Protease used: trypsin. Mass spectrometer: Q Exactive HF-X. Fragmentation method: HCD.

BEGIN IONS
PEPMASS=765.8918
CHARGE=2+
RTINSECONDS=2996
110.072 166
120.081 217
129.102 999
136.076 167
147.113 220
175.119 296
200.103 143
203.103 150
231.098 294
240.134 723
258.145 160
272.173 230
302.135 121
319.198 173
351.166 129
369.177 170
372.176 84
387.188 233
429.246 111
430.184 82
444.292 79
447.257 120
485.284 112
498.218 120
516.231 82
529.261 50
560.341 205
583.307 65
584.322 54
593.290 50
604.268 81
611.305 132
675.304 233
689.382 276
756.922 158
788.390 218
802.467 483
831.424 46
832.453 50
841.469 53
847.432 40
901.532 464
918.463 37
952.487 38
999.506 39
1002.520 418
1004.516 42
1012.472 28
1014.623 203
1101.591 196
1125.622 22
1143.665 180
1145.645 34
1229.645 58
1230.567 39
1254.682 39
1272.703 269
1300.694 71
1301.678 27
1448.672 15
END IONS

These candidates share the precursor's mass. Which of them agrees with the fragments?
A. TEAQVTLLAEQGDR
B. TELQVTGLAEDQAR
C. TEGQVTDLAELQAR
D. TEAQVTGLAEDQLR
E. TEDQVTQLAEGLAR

Candidate A, TEAQVTLLAEQGDR.

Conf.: near certain, 99%
Matched peaks: 175.119: y1+ | 203.103: a2+ | 231.098: b2+ | 302.135: b3+ | 529.261: b5+ | 604.268: y5+ | 675.304: y6+ | 788.390: y7+ | 1002.520: y9+ | 1101.591: y10+ | 1229.645: y11+ | 1300.694: y12+
Likely interfering peptide: EKEELVLELQTAK, 2+, precursor 765.42. Ions: 147.113: y1+ | 258.145: b2+ | 319.198: y3+ | 387.188: b3+ | 447.257: y4+ | 516.231: b4+ | 560.341: y5+ | 689.382: y6+ | 802.467: y7+ | 841.469: b7+ | 901.532: y8+ | 1014.623: y9+ | 1143.665: y10+ | 1272.703: y11+